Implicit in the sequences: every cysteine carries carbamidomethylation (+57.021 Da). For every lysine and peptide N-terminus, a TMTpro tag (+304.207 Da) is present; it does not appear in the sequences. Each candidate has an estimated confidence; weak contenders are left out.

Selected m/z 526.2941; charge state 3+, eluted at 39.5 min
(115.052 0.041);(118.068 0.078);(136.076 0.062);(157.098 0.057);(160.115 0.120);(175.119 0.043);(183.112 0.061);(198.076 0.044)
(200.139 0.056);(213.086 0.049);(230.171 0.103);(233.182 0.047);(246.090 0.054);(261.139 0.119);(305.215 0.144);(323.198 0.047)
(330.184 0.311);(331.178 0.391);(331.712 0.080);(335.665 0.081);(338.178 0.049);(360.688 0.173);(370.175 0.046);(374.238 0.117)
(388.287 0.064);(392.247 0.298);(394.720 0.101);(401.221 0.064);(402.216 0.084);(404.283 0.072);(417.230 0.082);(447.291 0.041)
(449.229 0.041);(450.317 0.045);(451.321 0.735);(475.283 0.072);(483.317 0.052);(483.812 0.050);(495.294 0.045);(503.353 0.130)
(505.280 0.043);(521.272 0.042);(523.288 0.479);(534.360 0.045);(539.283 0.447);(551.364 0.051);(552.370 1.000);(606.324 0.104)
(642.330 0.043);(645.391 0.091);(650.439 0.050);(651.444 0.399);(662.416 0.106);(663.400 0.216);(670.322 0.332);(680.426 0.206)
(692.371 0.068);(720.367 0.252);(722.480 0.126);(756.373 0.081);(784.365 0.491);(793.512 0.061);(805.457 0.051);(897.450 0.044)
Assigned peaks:
* 451.32 = y1
* 552.37 = y2
* 680.43 = y3
* 793.51 = y4
* 392.25 = b1
* 539.28 = b2
* 670.32 = b3
* 784.37 = b4
* 897.45 = b5
* 534.36 = y2-H2O
* 662.42 = y3-H2O
* 663.40 = y3-NH3
* 331.71 = y3-H2O^2+
* 475.28 = b2-CH4SO
* 521.27 = b2-H2O
* 606.32 = b3-CH4SO
* 720.37 = b4-CH4SO
* 642.33 = a3
* 756.37 = a4
* 246.09 = internal-MN
* 305.22 = intact tag
Peptide candidates:
* SM(ox)MNLQTK (prob. 0.70)
* SMM(ox)NLQTK (prob. 0.30)
Protein: DNA topoisomerase 1 (TOP1, P11387)
Protein positions: 643-650
Measured neutral mass: 1575.860 Da

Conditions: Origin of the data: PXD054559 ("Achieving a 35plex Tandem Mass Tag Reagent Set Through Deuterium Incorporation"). Sample source (organism): Homo sapiens. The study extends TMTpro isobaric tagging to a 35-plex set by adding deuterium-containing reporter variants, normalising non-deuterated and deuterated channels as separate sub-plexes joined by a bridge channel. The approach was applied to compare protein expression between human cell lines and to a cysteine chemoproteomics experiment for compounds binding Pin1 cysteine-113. Experimental condition: material: cells. Digest: trypsin. Precursor fragmentation: HCD.